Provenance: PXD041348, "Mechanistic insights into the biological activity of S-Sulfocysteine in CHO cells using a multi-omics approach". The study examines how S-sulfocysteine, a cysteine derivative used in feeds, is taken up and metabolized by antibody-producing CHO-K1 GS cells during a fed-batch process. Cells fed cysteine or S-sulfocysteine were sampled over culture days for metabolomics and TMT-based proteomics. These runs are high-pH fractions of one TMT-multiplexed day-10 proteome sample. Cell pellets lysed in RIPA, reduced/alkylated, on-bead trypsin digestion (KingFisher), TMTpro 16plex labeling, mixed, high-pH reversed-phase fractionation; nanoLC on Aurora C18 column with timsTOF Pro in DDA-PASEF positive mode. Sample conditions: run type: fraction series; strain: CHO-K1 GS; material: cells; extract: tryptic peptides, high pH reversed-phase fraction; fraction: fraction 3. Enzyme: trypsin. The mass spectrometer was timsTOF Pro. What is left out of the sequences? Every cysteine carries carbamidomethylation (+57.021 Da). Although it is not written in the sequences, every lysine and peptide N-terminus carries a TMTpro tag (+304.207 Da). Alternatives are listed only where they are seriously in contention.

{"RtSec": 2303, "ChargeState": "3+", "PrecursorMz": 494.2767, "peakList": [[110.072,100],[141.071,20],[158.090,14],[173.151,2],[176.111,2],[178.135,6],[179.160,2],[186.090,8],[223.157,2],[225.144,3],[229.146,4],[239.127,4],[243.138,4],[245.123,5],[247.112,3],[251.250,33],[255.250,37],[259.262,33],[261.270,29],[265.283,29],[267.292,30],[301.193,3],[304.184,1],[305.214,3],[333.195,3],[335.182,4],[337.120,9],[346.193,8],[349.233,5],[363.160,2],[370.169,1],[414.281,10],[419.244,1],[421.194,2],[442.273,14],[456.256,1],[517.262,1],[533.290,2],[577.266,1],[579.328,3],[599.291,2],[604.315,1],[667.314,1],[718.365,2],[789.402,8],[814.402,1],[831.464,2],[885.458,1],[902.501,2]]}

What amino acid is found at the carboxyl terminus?
Arginine, written R.

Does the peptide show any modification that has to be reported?
No, none to report.

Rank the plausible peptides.
HHIANANLMR
Estimated confidence: secure

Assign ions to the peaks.
110.072 immonium H
158.090 y1-17
305.214 tag ion
414.281 a1
419.244 y3
442.273 b1
533.290 y4
579.328 b2
604.315 y5
718.365 y6
789.402 y7
885.458 y8-17
902.501 y8

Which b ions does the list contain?
b1 and b2.

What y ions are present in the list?
y3, y4, y5, y6, y7 and y8.